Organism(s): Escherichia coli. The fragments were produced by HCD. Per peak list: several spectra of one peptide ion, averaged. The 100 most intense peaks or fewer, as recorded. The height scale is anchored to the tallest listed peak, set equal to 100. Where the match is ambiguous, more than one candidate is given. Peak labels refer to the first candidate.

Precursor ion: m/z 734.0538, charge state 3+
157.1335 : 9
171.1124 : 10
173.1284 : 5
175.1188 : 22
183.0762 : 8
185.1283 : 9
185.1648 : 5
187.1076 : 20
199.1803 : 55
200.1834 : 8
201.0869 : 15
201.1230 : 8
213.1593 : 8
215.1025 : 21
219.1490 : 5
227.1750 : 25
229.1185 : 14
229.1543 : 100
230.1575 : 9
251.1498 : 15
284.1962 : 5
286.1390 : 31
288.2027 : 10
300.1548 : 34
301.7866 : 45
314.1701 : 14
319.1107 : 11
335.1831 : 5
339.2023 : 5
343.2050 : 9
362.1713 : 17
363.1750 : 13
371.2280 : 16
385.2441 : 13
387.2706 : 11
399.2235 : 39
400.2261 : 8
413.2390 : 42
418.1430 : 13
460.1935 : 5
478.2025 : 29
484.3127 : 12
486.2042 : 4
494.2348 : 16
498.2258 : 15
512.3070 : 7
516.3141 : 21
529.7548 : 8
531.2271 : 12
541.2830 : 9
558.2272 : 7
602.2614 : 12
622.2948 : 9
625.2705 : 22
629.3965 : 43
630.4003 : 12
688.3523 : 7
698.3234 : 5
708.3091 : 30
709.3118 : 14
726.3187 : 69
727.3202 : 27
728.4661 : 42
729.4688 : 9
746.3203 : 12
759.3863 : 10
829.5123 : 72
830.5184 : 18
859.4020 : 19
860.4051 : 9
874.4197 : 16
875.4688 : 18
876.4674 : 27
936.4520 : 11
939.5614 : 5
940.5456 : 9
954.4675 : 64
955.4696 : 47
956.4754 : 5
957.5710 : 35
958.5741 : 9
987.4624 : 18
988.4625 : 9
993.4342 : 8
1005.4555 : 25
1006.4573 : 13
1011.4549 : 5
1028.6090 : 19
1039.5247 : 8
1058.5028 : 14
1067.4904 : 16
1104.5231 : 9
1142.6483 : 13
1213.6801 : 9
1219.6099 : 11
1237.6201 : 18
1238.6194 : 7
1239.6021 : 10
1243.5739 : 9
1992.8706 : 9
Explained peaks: 175.1188 y1 +R, 288.2027 y2 +L, 387.2706 y3 +V, 516.3141 y4 +E, 629.3965 y5 +L, 728.4661 y6 +V, 829.5123 y7 +T, 957.5710 y8 +Q, 1028.6090 y9 +A, 1142.6483 y10 +N, 1213.6801 y11 +A, 251.1498 b2 +LH, 746.3203 b6, 859.4020 b7 +L, 987.4624 b8 +Q, 494.2348 b8(2+), 1058.5028 b9 +A, 529.7548 b9(2+), 1243.5739 b11 +NA, 622.2948 b11(2+), 939.5614 y8-H2O, 940.5456 y8-NH3, 630.4003 y5 13C, 729.4688 y6 13C, 830.5184 y7 13C, 860.4051 b7 13C, 958.5741 y8 13C, 988.4625 b8 13C
Top hit: LHGH(cam)EDLQANAQTVLEVLR
Match confidence: moderate
Also possible: LHGHE(cam)DLQANAQTVLEVLR (very weak); LHGHED(cam)LQANAQTVLEVLR (very weak)
Source protein: Bifunctional protein TrpGD (trpGD, P00904)